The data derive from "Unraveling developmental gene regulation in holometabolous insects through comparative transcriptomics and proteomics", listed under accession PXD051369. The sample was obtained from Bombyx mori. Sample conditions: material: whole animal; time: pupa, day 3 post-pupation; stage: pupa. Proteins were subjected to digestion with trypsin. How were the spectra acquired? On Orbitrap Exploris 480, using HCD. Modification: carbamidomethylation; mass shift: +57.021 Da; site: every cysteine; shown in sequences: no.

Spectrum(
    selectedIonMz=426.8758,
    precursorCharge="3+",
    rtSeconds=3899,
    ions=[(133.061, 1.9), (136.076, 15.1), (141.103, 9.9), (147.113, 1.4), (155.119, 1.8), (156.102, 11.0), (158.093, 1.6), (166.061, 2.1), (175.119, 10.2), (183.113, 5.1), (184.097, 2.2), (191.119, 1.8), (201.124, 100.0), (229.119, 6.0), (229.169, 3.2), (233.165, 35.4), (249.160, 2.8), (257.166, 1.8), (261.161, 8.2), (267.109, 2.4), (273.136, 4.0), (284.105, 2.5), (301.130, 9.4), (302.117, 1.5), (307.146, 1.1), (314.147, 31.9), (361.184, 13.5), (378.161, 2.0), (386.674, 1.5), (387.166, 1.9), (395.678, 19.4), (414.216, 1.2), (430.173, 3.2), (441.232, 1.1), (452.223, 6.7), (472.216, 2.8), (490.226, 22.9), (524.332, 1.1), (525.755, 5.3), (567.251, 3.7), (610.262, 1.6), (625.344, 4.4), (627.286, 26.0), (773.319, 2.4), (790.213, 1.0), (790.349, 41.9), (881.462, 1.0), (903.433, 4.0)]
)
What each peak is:
- 175.119: y(1)
- 361.184: y(3)
- 490.226: y(4)
- 627.286: y(5)
- 314.147: y(5)²⁺
- 790.349: y(6)
- 395.678: y(6)²⁺
- 903.433: y(7)
- 452.223: y(7)²⁺
- 525.755: y(8)²⁺
- 229.119: b(2)
- 158.093: y(1)-NH3
- 472.216: y(4)-H2O
- 610.262: y(5)-NH3
- 773.319: y(6)-NH3
- 386.674: y(6)-H2O²⁺
- 387.166: y(6)-NH3²⁺
- 201.124: a(2)
- 233.165: int(IF-CO)
- 261.161: int(IF)
- 267.109: int(HE)
- 273.136: int(YH-CO)
- 301.130: int(YH)
- 414.216: int(IYH)
- 430.173: int(YHE)
- 136.076: immonium Y
Best match: DIFIYHEGER
Estimated probability: 0.99
Other candidates: none close
PTMs: none; Formula: C58H83N15O18; Calculated mass: 1277.6041 Da; Intensity explained: 85%; Bond coverage: 7 of 9; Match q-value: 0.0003; From protein: Arylphorin (733005, Q1HPP4); Precursor neutral mass: 1277.606 Da; Order taken from the database: D1-I2, G8-E9